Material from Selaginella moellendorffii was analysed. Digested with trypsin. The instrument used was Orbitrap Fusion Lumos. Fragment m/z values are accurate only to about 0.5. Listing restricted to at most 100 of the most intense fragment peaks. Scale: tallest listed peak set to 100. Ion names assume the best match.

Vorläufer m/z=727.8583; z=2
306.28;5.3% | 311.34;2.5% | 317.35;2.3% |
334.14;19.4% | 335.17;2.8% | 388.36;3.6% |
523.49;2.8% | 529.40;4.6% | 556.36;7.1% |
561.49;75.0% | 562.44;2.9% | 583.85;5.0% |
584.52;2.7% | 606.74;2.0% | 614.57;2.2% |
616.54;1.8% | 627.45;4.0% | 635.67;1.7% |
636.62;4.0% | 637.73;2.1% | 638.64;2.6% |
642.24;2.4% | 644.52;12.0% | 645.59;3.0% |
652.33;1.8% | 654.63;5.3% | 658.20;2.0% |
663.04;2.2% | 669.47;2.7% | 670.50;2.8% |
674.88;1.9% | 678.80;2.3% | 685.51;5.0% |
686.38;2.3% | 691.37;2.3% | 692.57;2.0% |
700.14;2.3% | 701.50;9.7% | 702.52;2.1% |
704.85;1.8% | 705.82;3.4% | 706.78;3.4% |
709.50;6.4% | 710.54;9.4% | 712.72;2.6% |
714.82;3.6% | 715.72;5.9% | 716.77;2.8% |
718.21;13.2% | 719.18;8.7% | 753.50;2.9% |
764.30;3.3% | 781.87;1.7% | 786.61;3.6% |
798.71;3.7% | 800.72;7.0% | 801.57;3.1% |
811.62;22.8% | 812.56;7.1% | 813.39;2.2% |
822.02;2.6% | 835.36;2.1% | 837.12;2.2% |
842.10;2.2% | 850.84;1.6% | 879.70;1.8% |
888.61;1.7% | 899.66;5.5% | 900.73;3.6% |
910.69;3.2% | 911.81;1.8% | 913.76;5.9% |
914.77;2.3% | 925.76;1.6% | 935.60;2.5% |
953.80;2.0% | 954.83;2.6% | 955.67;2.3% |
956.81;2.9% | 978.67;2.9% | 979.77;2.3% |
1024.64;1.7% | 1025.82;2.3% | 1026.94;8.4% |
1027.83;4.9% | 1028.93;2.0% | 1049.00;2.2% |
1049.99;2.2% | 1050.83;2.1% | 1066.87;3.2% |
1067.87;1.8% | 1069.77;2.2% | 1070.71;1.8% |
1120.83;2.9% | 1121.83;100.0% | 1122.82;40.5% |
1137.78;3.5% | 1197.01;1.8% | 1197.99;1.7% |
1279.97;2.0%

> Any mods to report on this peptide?
None.

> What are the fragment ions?
811.62 (y7); 910.69 (y8 +V); 1121.83 (y10 +PN); 561.49 (y10++); 334.14 (b2 +FW); 644.52 (b5 +PNV); 627.45 (b5-NH3); 306.28 (a2); 645.59 (b5 iso1); 812.56 (y7 iso1); 911.81 (y8 iso1); 1122.82 (y10 iso1)

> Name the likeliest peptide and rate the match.
1) FWPNVPTFFDGK (highly likely, 85%)
2) none of these (less likely, 15%)

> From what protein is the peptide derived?
NAD-dependent epimerase/dehydratase domain-containing protein (SELMODRAFT_89106, D8RBQ2), residues 207 to 218.

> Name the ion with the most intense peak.
m/z 1121.83 = y10; the last 10 residues (PNVPTFFDGK), charge 1+.